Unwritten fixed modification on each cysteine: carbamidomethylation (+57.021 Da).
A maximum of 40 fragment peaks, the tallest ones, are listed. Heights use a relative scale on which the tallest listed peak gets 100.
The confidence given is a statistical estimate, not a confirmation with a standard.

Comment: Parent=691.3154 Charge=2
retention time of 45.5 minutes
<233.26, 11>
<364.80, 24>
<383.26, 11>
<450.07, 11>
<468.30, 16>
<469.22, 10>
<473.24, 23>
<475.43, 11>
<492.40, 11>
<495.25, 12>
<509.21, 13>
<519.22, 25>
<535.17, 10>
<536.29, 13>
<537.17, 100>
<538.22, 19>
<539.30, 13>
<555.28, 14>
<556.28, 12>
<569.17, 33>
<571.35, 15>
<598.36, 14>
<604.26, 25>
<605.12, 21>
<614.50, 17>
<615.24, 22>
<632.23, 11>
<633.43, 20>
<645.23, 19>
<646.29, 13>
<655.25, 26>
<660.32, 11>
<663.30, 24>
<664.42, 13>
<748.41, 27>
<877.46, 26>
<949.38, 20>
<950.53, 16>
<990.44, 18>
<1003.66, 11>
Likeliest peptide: MIFIEDCPNSR
Probability: 0.99
Mass error: -0.3 ppm
Protein match: T-complex protein 1 subunit epsilon (TCDM_04420, V5DHJ5)
Position in protein: 367-377
Neutral mass: 1380.616 Da
Stretches of unproven order: M1-I2, P8-R11
Annotated peaks: 473.24 [y4+], 569.17 [y9++], 633.43 [y5+], 748.41 [y6+], 877.46 [y7+], 990.44 [y8+]

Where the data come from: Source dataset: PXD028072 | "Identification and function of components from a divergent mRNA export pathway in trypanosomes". Sample organism: Trypanosoma cruzi Dm28c. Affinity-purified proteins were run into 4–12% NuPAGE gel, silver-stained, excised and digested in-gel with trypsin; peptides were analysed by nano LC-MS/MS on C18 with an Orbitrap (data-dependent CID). Sample conditions: strain: Dm28c; treatment: pull-down bait TceIF4AIII. Protease used: trypsin. The instrument in this experiment was LTQ Orbitrap XL ETD. Expect fragment mass errors of up to 0.5 m/z.